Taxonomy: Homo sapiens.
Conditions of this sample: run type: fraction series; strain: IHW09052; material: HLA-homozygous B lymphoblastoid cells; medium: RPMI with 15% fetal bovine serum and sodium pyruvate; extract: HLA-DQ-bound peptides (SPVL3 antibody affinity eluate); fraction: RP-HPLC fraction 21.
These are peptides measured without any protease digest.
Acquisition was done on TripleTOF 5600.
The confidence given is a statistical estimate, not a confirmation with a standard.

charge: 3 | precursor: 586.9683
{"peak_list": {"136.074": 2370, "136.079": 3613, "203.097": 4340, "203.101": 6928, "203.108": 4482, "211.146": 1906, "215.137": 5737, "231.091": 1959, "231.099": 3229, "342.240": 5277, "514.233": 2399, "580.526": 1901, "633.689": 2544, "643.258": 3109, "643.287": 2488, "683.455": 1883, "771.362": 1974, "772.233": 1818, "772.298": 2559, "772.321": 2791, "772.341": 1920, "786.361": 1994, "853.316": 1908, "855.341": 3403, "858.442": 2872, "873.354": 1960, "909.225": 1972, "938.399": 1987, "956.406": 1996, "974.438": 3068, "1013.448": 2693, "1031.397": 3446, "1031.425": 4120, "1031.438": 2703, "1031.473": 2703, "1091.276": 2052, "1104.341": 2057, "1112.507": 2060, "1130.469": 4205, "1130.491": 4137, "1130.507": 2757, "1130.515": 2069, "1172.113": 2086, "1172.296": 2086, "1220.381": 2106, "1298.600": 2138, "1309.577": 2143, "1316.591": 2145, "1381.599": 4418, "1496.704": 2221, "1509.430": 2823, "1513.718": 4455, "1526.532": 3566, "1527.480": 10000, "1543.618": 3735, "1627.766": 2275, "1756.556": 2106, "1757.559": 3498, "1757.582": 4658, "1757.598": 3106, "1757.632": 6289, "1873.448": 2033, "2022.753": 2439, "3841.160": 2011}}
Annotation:
b2^2	136.079
y3	342.240
b4	514.233
b5	643.287
b6	772.321
b7	873.354
b8-H2O	956.406
b9-H2O	1013.448
b9	1031.438
b10-H2O	1112.507
b10	1130.507
b12-H2O	1298.600
b12	1316.591
b14-H2O	1496.704
b15	1627.766
Proposed sequence: RNDQEETTGVVSTPLI
P(correct): 99%
Modified residues: none
Chemical formula: C73H123N21O29
Intensity explained: 20%
Cleavages seen: 10 of 15
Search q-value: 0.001
Source protein: HLA class II histocompatibility antigen, DQ beta 1 chain (HLA-DQB1, P01920)
Residues: 165-180
Organism: Homo sapiens
Observed mass: 1757.883 Da
Order not fixed by the main ion series: R1-N2, D3-Q4, T8-G9, V11-S12, P14-L15